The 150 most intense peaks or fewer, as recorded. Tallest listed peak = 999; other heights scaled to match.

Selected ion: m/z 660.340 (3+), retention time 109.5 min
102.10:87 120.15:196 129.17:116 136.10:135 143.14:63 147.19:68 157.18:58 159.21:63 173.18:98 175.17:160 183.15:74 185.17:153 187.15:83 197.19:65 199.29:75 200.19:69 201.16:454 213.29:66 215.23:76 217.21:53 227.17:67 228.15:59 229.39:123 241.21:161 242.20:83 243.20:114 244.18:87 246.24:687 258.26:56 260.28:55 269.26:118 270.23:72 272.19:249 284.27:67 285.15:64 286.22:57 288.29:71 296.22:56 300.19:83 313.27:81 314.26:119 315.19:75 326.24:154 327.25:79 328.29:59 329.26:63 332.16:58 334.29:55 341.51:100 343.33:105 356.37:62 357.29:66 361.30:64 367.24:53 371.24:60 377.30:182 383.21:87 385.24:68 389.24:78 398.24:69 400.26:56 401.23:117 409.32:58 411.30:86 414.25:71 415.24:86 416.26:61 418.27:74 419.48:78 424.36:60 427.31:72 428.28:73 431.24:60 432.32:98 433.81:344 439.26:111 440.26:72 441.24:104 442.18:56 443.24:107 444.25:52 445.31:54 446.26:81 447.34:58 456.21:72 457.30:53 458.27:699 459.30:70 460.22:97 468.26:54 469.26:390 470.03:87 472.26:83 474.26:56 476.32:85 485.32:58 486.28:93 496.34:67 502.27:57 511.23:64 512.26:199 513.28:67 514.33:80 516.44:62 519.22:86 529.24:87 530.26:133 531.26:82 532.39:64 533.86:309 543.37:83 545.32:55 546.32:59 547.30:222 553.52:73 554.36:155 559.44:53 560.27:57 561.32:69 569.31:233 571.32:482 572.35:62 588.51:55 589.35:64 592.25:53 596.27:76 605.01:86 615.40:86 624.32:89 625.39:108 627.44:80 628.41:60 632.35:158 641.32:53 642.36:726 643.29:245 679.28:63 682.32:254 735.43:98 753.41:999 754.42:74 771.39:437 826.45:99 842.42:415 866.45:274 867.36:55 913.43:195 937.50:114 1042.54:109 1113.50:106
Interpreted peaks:
  175.17 y1
  246.24 y2
  458.27 y4
  571.32 y5
  642.36 y6
  771.39 y7
  842.42 y8
  913.43 y9
  1042.54 y10
  1113.50 y11
  326.24 b3
  439.26 b4
  554.36 b5
  682.32 b6
  753.41 b7
  866.45 b8
  433.81 b8 2+
  937.50 b9
  469.26 b9 2+
  533.86 b10 2+
  569.31 b11 2+
  441.24 y4-NH3
  624.32 y6-H2O
  460.22 b9-H2O 2+
  241.21 a2
  411.30 a4
  605.01 b12 2+ or y12-H2O 2+
  459.30 y4 M+1
  572.35 y5 M+1
  643.29 y6 M+1
  867.36 b8 M+1
Best candidate: (+26)-ELGLDQAIAEAAEAIPDAR
Estimated confidence: 70%

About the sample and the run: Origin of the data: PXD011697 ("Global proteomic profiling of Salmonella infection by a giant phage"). The origin of the sample is Salmonella phage SPN3US. Sample details: material: cells; medium: M9CA medium with glucose. The enzyme used for digestion was trypsin. The measurements were made on Orbitrap Fusion Lumos. Fragment tolerance: 0.5 m/z.